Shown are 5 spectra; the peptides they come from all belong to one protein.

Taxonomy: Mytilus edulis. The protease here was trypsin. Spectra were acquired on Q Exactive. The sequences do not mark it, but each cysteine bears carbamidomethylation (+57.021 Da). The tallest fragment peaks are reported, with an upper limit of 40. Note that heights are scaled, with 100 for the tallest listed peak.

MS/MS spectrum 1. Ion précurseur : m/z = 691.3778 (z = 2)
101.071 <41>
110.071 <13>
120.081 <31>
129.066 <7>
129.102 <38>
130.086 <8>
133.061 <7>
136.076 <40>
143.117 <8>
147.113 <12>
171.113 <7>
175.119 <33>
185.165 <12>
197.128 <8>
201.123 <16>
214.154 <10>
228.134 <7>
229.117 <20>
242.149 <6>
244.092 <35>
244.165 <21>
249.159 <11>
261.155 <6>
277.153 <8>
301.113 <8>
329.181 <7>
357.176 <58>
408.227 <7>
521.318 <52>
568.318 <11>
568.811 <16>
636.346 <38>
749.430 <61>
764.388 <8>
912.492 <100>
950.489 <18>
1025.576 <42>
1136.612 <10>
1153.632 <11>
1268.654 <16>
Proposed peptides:
1. IDQLYLDFAKR (0.99)
Assignments:
| m/z | ion |
|---|---|
| 101.071 | Imm-Q |
| 120.081 | Imm-F |
| 136.076 | Imm-Y |
| 175.119 | y1 |
| 201.123 | a2 |
| 214.154 | QL-CO internal |
| 229.117 | b2 |
| 242.149 | QL internal |
| 244.092 | DQ internal |
| 249.159 | LY-CO internal |
| 277.153 | LY internal |
| 329.181 | a3 |
| 357.176 | b3 |
| 521.318 | y4 |
| 568.318 | y9-H2O^2 |
| 568.811 | y9-NH3^2 |
| 636.346 | y5 |
| 749.430 | y6 |
| 912.492 | y7 |
| 1025.576 | y8 |
| 1136.612 | y9-NH3 |
| 1153.632 | y9 |
| 1268.654 | y10 |

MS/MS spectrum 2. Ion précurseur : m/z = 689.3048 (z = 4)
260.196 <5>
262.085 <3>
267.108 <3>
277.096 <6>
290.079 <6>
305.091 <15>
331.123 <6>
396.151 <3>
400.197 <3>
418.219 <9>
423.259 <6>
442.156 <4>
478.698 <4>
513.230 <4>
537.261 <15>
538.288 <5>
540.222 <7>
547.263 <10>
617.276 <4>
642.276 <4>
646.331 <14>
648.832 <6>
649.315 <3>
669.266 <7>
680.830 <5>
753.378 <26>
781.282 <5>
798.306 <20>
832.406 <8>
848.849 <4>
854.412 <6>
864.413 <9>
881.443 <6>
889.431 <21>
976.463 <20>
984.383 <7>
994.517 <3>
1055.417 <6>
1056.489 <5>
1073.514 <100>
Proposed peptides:
1. CEIHEEWAEGKEDM[Oxidation]LQSQDYLK (0.99)
Assignments:
| m/z | ion |
|---|---|
| 260.196 | y2 |
| 262.085 | a2 |
| 290.079 | b2 |
| 331.123 | SQD internal |
| 396.151 | HEE internal |
| 423.259 | y3 |
| 538.288 | y4 |
| 540.222 | b4 |
| 649.315 | y5-NH3 |
| 669.266 | b5 |
| 753.378 | y6 |
| 798.306 | b6 |
| 864.413 | y7-NH3 |
| 881.443 | y7 |
| 984.383 | b7 |
| 994.517 | y8 |
| 1055.417 | b8 |

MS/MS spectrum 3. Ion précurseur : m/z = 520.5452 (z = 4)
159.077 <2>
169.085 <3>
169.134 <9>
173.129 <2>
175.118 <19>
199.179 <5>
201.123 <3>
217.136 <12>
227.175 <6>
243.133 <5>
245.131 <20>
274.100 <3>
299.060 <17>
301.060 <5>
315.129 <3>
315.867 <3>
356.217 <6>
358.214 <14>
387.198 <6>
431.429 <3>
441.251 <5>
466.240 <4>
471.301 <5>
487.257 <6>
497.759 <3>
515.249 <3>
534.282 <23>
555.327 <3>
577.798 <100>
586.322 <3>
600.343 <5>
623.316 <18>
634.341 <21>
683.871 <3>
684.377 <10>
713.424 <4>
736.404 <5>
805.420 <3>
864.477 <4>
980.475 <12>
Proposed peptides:
1. LMLLLEVISGEQLPRPDR (0.99)
Assignments:
| m/z | ion |
|---|---|
| 173.129 | IS-CO internal |
| 175.118 | y1 |
| 199.179 | LL-CO internal |
| 201.123 | IS internal |
| 217.136 | a2 |
| 227.175 | LL internal |
| 243.133 | LE internal |
| 245.131 | b2 |
| 274.100 | SGE internal |
| 315.129 | GEQ internal |
| 356.217 | LLE internal |
| 358.214 | b3 |
| 387.198 | y3 |
| 441.251 | y7^2 |
| 466.240 | PRPD internal |
| 471.301 | b4 |
| 534.282 | y9^2 |
| 577.798 | y10^2 |
| 634.341 | y11^2 |
| 683.871 | y12^2 |
| 713.424 | b6 |
| 736.404 | y6-NH3 |

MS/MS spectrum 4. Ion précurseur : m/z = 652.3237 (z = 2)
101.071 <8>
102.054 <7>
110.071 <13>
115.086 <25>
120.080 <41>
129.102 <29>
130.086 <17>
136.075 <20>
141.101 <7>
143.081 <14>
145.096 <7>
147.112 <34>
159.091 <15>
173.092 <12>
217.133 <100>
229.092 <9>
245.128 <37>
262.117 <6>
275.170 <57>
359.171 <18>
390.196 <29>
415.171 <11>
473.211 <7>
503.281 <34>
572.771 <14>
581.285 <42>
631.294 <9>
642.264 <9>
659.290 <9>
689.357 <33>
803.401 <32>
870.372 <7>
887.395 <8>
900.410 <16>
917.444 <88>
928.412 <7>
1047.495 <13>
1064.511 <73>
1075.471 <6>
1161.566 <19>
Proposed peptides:
1. AAPFNNWLDGAK (0.99)
Assignments:
| m/z | ion |
|---|---|
| 115.086 | a2 |
| 120.080 | Imm-F |
| 129.102 | y1-H2O |
| 130.086 | y1-NH3 |
| 143.081 | b2 |
| 147.112 | y1 |
| 159.091 | Imm-W |
| 217.133 | PF-CO internal |
| 229.092 | NN internal |
| 245.128 | PF internal |
| 262.117 | FN internal |
| 275.170 | y3 |
| 359.171 | PFN internal |
| 390.196 | y4 |
| 415.171 | NNW internal |
| 473.211 | PFNN internal |
| 503.281 | y5 |
| 572.771 | y10-NH3^2 |
| 581.285 | y10^2 |
| 659.290 | PFNNW internal |
| 689.357 | y6 |
| 803.401 | y7 |
| 900.410 | y8-NH3 |
| 917.444 | y8 |
| 1047.495 | y9-NH3 |
| 1064.511 | y9 |
| 1161.566 | y10 |

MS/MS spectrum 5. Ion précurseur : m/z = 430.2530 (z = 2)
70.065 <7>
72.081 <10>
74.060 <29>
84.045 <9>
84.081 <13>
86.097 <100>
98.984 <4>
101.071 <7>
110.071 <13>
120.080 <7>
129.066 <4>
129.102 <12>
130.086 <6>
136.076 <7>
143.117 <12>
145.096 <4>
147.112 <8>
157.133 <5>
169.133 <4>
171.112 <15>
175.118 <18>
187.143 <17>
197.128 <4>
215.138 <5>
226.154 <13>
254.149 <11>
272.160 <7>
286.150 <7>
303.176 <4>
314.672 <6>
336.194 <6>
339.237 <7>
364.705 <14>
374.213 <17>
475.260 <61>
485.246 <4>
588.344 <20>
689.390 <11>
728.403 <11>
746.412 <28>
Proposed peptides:
1. LGTLTAQR (0.99)
Assignments:
| m/z | ion |
|---|---|
| 74.060 | Imm-T |
| 84.045 | Imm-Q-NH3 |
| 86.097 | Imm-L/I |
| 101.071 | Imm-Q |
| 143.117 | a2 |
| 171.112 | b2 |
| 175.118 | y1 |
| 187.143 | TL-CO internal |
| 197.128 | TL-H2O internal |
| 215.138 | TL internal |
| 254.149 | b3-H2O |
| 272.160 | b3 |
| 286.150 | y2-NH3 |
| 303.176 | y2 |
| 336.194 | y6-H2O^2 |
| 364.705 | y7-H2O^2 |
| 374.213 | y3 |
| 475.260 | y4 |
| 588.344 | y5 |
| 689.390 | y6 |
| 728.403 | y7-H2O |
| 746.412 | y7 |

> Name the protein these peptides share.
F-actin cross-linking protein (MEDL_7186, A0A8S3Q5J1).

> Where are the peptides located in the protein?
LMLLLEVISGEQLPRPDR (62-79), CEIHEEWAEGKEDMLQSQDYLK (400-421), LGTLTAQR (483-490), IDQLYLDFAKR (504-514), AAPFNNWLDGAK (515-526).

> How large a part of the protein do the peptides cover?
The peptides cover 71 of the 888 residues, i.e. 8%.